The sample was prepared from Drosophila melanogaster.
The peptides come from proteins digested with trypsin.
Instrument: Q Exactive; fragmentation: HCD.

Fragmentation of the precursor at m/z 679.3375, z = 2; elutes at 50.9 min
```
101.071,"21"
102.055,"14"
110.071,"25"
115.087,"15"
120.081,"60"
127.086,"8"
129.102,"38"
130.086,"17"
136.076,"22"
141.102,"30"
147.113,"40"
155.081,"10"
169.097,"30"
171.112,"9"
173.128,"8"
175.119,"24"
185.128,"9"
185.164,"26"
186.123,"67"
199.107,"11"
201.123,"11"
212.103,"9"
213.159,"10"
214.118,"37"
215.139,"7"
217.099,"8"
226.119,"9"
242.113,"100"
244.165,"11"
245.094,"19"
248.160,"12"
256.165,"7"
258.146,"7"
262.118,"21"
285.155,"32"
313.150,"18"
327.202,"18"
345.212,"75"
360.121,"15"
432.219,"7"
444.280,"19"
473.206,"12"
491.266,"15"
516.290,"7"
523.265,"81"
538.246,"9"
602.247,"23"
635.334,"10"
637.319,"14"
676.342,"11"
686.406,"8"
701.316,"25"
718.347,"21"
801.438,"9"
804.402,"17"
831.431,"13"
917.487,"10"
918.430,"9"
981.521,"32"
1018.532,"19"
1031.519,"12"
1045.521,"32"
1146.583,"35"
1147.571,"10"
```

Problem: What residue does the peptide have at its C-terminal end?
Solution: Residue: lysine (K).

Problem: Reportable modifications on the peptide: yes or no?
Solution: Yes, the peptide has oxidation on M6.

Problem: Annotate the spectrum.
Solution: [(147.11, "y1"), (248.16, "y2"), (345.21, "y3"), (444.28, "y4"), (686.41, "y6"), (801.44, "y7"), (1045.52, "y9"), (523.27, "y9²⁺"), (242.11, "b3"), (313.15, "b4"), (129.10, "y1-H2O"), (130.09, "y1-NH3"), (327.20, "y3-H2O"), (981.52, "y9-CH4SO"), (491.27, "y9-CH4SO²⁺"), (214.12, "a3"), (285.16, "a4"), (226.12, "internal GPA"), (360.12, "internal PM(ox)D"), (473.21, "internal PM(ox)DL"), (602.25, "internal PM(ox)DLE"), (701.32, "internal PM(ox)DLEV"), (102.06, "imm E")]

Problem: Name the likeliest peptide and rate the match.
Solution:
1. SGPAPM(ox)DLEVPTK | 98%

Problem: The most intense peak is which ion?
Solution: m/z 242.113, ion b3, the first 3 residues (SGP), charge 1+.